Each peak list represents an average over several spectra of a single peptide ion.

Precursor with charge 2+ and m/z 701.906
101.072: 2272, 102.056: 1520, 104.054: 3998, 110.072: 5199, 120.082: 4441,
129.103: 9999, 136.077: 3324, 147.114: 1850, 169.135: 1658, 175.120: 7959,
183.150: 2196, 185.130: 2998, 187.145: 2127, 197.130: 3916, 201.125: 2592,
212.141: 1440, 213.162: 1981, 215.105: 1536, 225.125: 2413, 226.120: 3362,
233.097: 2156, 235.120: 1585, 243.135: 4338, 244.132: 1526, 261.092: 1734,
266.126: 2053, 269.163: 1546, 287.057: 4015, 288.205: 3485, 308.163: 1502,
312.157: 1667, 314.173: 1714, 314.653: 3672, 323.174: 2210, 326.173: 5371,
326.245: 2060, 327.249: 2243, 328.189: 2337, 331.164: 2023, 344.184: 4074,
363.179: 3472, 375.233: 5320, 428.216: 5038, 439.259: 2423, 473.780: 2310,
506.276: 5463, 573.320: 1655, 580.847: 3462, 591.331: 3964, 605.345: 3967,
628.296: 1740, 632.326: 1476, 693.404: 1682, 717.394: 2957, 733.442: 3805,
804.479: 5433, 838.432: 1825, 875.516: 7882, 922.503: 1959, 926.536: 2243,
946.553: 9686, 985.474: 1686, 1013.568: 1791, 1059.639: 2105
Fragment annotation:
175.120  y1
506.276  y4
605.345  y5
733.442  y6
804.479  y7
875.516  y8
946.553  y9
473.780  y9++
1059.639  y10
580.847  y11++
243.135  b2
344.184  b3
225.125  b2-H2O
326.173  b3-H2O
439.259  b4-H2O
102.056  a1
693.404  p-NH3++
120.082  immonium F
Likeliest peptide: EITIAAAKVPSFR
Conf.: almost certain
PTMs: none; Chemical formula: C64H107N17O18; Theoretical neutral mass: 1401.7980 Da; Matched intensity: 39%; Cleavages seen: 9 of 12; Protein match: DNA-binding protein HU-beta (hupB, P0ACF4); Location: 68-80; Taxon: Escherichia coli

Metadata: The biological material was derived from Escherichia coli. Which fragmentation method? HCD.